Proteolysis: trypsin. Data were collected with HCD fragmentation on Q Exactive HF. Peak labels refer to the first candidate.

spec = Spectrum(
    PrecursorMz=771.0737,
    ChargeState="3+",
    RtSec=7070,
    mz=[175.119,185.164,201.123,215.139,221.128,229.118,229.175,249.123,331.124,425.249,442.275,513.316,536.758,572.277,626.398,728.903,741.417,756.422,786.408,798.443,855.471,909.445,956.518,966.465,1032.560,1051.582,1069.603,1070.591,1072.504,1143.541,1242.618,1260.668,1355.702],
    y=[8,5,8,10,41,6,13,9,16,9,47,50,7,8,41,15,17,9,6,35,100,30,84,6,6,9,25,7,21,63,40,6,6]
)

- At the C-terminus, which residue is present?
  Arginine [R].

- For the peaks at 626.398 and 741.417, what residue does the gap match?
  The residue mass of aspartate (D) is 115.027, which matches the gap of 115.019.

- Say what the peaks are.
  175.119 (y(1)) | 201.123 (b(2)) | 215.139 (internal LT) | 229.118 (internal LD) | 331.124 (internal TGGD) | 425.249 (y(4)-NH3) | 442.275 (y(4)) | 513.316 (y(5)) | 536.758 (b(10)++) | 572.277 (b(11)++) | 626.398 (y(6)) | 741.417 (y(7)) | 798.443 (y(8)) | 855.471 (y(9)) | 909.445 (b(9)) | 956.518 (y(10)) | 1051.582 (y(11)-H2O) | 1069.603 (y(11)) | 1072.504 (b(10)) | 1143.541 (b(11)) | 1242.618 (b(12)) | 1355.702 (b(13))

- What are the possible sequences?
  SLAQHSGLDYAVLTGGDIAPLGR
Reliability: 0.99

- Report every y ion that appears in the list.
  y1, y4, y5, y6, y7, y8, y9, y10 and y11.

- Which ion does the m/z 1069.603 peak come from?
  m/z 1069.603 is y(11): the last 11 residues (LTGGDIAPLGR), charge 1+.

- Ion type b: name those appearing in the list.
  b2, b9, b10, b11, b12 and b13.

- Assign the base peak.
  The ion observed at m/z 855.471 is y(9). It represents the last 9 residues (GGDIAPLGR), charge 1+.